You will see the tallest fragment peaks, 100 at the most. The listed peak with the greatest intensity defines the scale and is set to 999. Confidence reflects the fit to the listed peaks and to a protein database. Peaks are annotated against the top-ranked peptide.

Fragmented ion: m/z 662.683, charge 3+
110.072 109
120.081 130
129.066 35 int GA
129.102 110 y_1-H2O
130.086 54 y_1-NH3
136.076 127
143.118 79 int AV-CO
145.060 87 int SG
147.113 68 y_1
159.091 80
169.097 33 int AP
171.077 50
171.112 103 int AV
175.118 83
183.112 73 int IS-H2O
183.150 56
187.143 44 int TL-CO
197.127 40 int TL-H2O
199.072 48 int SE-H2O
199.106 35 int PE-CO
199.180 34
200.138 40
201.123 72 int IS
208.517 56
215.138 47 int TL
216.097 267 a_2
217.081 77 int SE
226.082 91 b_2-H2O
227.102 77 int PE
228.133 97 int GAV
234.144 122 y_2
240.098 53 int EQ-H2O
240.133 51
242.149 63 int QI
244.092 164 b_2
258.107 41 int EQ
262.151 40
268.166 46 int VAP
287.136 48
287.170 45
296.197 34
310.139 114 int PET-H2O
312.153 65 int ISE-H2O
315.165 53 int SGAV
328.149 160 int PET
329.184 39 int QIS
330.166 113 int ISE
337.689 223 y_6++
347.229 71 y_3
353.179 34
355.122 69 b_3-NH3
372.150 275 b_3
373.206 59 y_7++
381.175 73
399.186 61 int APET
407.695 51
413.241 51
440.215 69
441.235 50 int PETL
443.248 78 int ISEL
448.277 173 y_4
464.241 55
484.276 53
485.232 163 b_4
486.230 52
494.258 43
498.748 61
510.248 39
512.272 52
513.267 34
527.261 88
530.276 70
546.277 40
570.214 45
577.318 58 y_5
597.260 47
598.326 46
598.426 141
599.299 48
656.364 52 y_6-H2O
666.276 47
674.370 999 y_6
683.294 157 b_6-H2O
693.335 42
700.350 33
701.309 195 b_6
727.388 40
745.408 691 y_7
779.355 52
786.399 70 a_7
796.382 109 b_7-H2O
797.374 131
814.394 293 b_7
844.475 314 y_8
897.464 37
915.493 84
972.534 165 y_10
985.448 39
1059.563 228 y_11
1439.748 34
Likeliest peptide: NEQISELLSGAVAPETLSK
Match probability: 99%
PTMs: none | Monoisotopic mass: 1985.0317 Da | Explained intensity: 72% | Order not fixed by the main ion series: N1-E2, S5-E6, G10-A11

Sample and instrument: The digestion used trypsin. Acquisition details: instrument Q Exactive, fragmentation HCD.